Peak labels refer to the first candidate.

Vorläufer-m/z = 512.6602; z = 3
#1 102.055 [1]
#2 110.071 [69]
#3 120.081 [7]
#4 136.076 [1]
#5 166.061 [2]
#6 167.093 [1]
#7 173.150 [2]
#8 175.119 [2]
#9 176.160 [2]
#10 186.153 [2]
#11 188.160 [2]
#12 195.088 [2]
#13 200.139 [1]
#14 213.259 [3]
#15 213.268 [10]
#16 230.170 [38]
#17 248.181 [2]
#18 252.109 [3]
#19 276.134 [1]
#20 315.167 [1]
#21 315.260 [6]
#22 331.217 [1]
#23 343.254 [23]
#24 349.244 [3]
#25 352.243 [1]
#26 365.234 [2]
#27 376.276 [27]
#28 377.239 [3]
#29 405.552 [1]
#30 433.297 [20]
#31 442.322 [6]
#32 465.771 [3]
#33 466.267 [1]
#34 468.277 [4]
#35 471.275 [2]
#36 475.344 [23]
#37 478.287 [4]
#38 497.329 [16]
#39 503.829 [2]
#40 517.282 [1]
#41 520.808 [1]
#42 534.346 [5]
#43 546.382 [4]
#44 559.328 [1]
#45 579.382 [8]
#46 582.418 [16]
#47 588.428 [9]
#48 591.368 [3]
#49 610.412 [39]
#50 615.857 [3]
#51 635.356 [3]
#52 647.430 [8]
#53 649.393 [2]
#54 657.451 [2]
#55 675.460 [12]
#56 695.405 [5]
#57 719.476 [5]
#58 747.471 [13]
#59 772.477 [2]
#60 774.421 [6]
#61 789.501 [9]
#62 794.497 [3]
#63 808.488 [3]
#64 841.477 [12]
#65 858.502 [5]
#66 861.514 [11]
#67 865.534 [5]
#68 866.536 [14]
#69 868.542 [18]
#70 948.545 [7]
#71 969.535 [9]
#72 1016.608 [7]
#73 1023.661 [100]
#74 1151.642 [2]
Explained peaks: 376.276 = y1 +K[TMT6plex] | 475.344 = y2 +V | 588.428 = y3 +L | 675.460 = y4 +S | 789.501 = y5 +N | 343.254 = b1 +[TMT6plex]-L | 497.329 = b3 +PG | 610.412 = b4 +L | 747.471 = b5 +H | 861.514 = b6 +N | 948.545 = b7 +S | 657.451 = y4-H2O | 772.477 = y5-NH3 | 365.234 = b5-H2O(2+) | 465.771 = b7-H2O(2+) | 466.267 = b7-NH3(2+) | 315.260 = a1 | 582.418 = a4 | 719.476 = a5 | 252.109 = internal HN | 315.167 = internal NSL | 110.071 = immonium H | 230.170 = intact tag
Peptide call: [TMT6plex]-LPGLHNSLVK[TMT6plex]
Confidence: confident, 99%
Alternatives: nothing close
Mods: a TMT 6/10/11-plex tag on the N-terminus and a TMT 6/10/11-plex tag on K10
Theoretical neutral mass: 1534.9601 Da
Precursor mass error: -0.9 ppm
Matched intensity: 52%
Backbone bonds with an ion: 8 of 9
Observed mass: 1534.959 Da
Stretches of unproven order: P2-G3

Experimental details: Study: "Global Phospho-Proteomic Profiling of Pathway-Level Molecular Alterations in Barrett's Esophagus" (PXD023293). Origin (species): Homo sapiens. Experimental condition: material: esophageal biopsy; multiplexed: Barrett's esophagus, paired adjacent normal and non-Barrett's control biopsies. The protein sample was treated with trypsin for digestion. Instrument = Q Exactive HF-X. Processing: isotope clusters collapsed and converted to charge 1; other peaks left as measured.